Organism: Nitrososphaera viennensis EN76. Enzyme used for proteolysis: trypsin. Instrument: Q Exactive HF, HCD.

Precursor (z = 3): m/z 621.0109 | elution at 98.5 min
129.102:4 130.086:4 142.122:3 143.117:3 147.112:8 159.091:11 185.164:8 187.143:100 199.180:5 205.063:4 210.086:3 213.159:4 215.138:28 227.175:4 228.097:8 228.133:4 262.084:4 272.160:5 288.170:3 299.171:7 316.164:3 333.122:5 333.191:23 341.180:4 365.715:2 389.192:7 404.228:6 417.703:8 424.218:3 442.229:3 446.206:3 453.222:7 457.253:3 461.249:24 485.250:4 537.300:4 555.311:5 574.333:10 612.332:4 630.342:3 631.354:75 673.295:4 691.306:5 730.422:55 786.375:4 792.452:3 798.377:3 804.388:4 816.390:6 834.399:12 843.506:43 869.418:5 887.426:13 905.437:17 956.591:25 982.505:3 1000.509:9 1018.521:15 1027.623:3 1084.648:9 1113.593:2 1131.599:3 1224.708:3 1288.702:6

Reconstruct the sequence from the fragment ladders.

The neutral mass is 1860.011 Da for the 3+ precursor at m/z 621.0109.

y series | from C-terminus | start H2O + H+ (19.018):
y1 147.112: +128.094 = K
y2 333.191: +186.079 = W
y3 404.228: +71.037 = A
y4 461.249: +57.021 = G
y5 574.333: +113.084 = L/I
y6 631.354: +57.021 = G
y7 730.422: +99.068 = V
y8 843.506: +113.084 = L/I
y9 956.591: +113.085 = L/I
y10 1027.623: +71.032 = A
y11 1084.648: +57.025 = G
y13 1288.702: +204.054 = maybe G + M(+15.99); order not shown
Interval from the last y ion to the full peptide (MH+): 572.32 = residues left unassigned

b series read N-terminus first; origin at a proton (1.007):
b2 215.138: +214.131 = maybe L/I + T; order not shown
b3 272.160: +57.022 = G
b(n) 630.342: +358.182 = residues left unassigned
b(n) 834.399: +204.057 = maybe G + M(+15.99); order not shown
b(n) 905.437: +71.038 = A
b(n) 1018.521: +113.084 = L/I
b(n) 1131.599: +113.078 = L/I

Joining the ladders at b 272.160 and y 1288.702: 301.16 = residues left unassigned
Joining the ladders at b 630.342 and y 1288.702: 57.02 = G
Joining the ladders at b 630.342 and y 1084.648: 147.04 = M(+15.99)

Sequence with mass gaps: (214.131 Da)G(301.16 Da)GM(ox)GALLVGLGAWK. Each L may be isoleucine.

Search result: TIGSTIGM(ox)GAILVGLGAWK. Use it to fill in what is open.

TI weighs 214.132, for the gap of 214.131.
STI weighs 301.164, for the gap of 301.16.
Whole peptide: calculated 1860.018 Da, measured 1860.011.

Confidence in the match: very high
Annotation: a2 = 187.143; y6 = 631.354; y7 = 730.422; y8 = 843.506; b2 = 215.138; y9 = 956.591; y4 = 461.249; y2 = 333.191; b10 = 905.437; b11 = 1018.521; b10-H2O = 887.426; b9 = 834.399; imm(W) = 159.091; y5 = 574.333; b11-H2O = 1000.509; y11 = 1084.648; y1 = 147.112; int(LV-CO) = 185.164; int(GLGA) = 299.171; y13 = 1288.702; b9-H2O = 816.390; y3 = 404.228; int(GM(ox)GA) = 333.122; int(IL-CO) = 199.180; b3 = 272.160; b6-H2O = 555.311; int(IL) = 227.175; int(GM(ox)) = 205.063; b4-H2O = 341.180; int(GM(ox)G) = 262.084; int(LV) = 213.159; y1-NH3 = 130.086; int(GLG) = 228.133; y1-H2O = 129.102; b7-H2O = 612.332; b7 = 630.342; b5-H2O = 442.229; b12 = 1131.599; y13-CH4SO = 1224.708; y2-NH3 = 316.164; y10 = 1027.623; b12-H2O = 1113.593; y7^2+ = 365.715